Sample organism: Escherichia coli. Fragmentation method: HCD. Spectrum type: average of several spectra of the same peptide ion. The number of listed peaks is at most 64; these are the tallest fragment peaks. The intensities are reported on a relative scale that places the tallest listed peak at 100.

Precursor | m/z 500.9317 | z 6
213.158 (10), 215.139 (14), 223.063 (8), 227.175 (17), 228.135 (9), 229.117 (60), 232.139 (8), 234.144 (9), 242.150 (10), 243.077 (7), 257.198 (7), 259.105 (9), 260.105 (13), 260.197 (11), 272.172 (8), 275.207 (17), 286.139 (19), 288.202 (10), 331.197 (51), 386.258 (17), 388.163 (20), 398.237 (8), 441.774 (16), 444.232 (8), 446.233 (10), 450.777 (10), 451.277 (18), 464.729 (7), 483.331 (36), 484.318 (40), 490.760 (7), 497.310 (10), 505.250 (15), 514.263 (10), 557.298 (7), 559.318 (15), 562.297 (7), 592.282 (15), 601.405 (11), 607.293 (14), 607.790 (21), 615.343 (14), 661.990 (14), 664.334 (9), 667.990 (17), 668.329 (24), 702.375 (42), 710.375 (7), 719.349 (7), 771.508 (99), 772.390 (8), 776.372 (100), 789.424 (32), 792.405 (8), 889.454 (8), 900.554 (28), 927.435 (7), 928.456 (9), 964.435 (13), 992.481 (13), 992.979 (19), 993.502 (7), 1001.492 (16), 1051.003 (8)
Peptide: IYDRETGEIHYGRVPAGSVVVSGNLPSK 90%
Molecular formula: C132H210N38O42 | Explained intensity: 22% | Bond coverage: 7 of 27 | From protein: 2,3,4,5-tetrahydropyridine-2,6-dicarboxylate N-succinyltransferase (dapD, P0A9D8) | Taxon: Escherichia coli | Residues the ladder does not order: I1-E8, I9-H10, Y11-S18, G23-L25, S27-K28
Peak identities:
| m/z | ion |
|---|---|
| 331.197 | y(3) |
| 702.375 | y(7) |
| 668.329 | b(18)+++ 13C |
| 607.790 | b(10)++ |
| 992.979 | b(18)-NH3++ |
| 667.990 | b(18)+++ |
| 1001.492 | b(18)++ |
| 615.343 | y(6) |
| 964.435 | b(8) |
| 992.481 | b(18)-H2O++ |
| 259.105 | internal SGN |
| 234.144 | y(2) |